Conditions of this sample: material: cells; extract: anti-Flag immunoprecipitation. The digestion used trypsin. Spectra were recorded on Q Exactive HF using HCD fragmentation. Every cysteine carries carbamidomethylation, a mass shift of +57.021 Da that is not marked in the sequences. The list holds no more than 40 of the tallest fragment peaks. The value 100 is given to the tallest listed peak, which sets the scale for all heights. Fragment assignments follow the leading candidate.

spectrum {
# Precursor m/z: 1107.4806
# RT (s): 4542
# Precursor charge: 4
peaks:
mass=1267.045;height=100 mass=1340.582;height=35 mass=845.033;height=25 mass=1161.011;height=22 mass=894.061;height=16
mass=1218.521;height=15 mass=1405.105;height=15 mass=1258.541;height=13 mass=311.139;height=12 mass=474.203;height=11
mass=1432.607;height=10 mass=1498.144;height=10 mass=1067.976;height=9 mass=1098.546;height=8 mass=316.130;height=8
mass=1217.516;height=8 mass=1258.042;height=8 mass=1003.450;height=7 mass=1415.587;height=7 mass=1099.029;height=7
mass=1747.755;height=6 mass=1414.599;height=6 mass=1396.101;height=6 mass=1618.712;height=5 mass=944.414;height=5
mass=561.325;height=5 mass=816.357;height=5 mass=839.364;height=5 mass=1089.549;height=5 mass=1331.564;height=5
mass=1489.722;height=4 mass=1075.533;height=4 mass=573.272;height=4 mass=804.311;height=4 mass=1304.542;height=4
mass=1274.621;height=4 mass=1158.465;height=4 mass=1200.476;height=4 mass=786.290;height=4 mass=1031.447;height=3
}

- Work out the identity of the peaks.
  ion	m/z
y_22++	1267.045
y_23++	1340.582
y_22+++	845.033
y_20++	1161.011
y_23+++	894.061
y_21++	1218.521
y_24++	1405.105
y_22-NH3++	1258.541
b_2	311.139
b_3	474.203
b_12	1432.607
y_25++	1498.144
y_18++	1067.976
int(WE)	316.130
b_10	1217.516
y_22-H2O++	1258.042
y_17++	1003.450
b_12-NH3	1415.587
b_12-H2O	1414.599
y_24-H2O++	1396.101
b_7	944.414
y_5	561.325
b_6	816.357
y_23-H2O++	1331.564
y_13	1489.722
y_9	1075.533
b_4	573.272
b_11	1304.542
y_11	1274.621
b_10-NH3	1200.476
b_8	1031.447

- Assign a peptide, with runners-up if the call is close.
  YFYVNEQSGESQWEFPDGEEEEEESQAQENRDETLAK
P(correct): 99%
Other possibilities: none in contention